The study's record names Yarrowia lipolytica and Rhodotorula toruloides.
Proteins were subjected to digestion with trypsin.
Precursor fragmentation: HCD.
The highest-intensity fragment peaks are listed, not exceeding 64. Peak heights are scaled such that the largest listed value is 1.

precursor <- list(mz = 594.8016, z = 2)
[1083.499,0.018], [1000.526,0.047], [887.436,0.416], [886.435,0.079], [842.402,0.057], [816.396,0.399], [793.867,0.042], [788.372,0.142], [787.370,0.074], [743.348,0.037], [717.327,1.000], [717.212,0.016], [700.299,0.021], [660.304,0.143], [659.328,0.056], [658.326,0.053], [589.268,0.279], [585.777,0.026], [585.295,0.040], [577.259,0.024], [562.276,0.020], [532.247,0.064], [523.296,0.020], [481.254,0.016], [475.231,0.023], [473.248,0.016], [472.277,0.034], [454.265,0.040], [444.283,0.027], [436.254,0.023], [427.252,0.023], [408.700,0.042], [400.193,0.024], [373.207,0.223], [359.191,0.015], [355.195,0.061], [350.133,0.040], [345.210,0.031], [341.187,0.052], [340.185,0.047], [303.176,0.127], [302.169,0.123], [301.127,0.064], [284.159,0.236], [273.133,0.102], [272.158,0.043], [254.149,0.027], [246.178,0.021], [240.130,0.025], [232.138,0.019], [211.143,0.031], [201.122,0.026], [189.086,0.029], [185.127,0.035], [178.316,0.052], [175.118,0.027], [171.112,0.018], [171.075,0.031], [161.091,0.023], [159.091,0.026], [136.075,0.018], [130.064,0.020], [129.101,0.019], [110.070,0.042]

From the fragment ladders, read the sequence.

The neutral mass is 1187.589 Da for the 2+ precursor at m/z 594.8016.

y-ion series, C-terminus onward, starting at 19.018 (water plus a proton):
y1 175.118: +156.100 = R
y2 232.138: +57.020 = G
y3 303.176: +71.038 = A
y5 475.231: +172.055 = maybe D + G; order not shown
y6 532.247: +57.016 = G
y7 589.268: +57.021 = G
y8 660.304: +71.036 = A
y9 717.327: +57.023 = G
y10 816.396: +99.069 = V
y11 887.436: +71.040 = A
y12 1000.526: +113.090 = L/I
Delta (MH+ - last y): 188.07 = maybe G + M, or S + T; order not shown

The b series is read from the N-terminus and starts from a proton (1.007):
b2 189.086: +188.079 = maybe G + M, or S + T; order not shown
b3 302.169: +113.083 = L/I
b4 373.207: +71.038 = A
b5 472.277: +99.070 = V
b(n) 886.435: +414.158 = an unresolved gap
The whole peptide (MH+ - H2O) lies 284.15 above the last b ion, matching maybe Q + R; order not shown

Putting the steps together: {188.079}LAVGAGG{172.055}AGR. This is not a full sequence. Each L may be isoleucine.

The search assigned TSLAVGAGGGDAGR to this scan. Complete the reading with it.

Gap 188.079 -> TS (188.080)
Gap 172.055 -> GD (172.048)
The whole peptide comes to 1187.589 Da, against 1187.589 measured.

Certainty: confident
Peak labels: 175.118 -> y(1), 232.138 -> y(2), 303.176 -> y(3), 475.231 -> y(5), 532.247 -> y(6), 589.268 -> y(7), 660.304 -> y(8), 717.327 -> y(9), 816.396 -> y(10), 408.700 -> y(10)++, 887.436 -> y(11), 1000.526 -> y(12), 189.086 -> b(2), 302.169 -> b(3), 373.207 -> b(4), 472.277 -> b(5), 886.435 -> b(11), 400.193 -> y(4)-H2O, 700.299 -> y(9)-NH3, 171.075 -> b(2)-H2O, 284.159 -> b(3)-H2O, 355.195 -> b(4)-H2O, 454.265 -> b(5)-H2O, 161.091 -> a(2), 345.210 -> a(4), 444.283 -> a(5), 171.112 -> int AV, 185.127 -> int LA, 201.122 -> int SL, 254.149 -> int SLA-H2O, 272.158 -> int SLA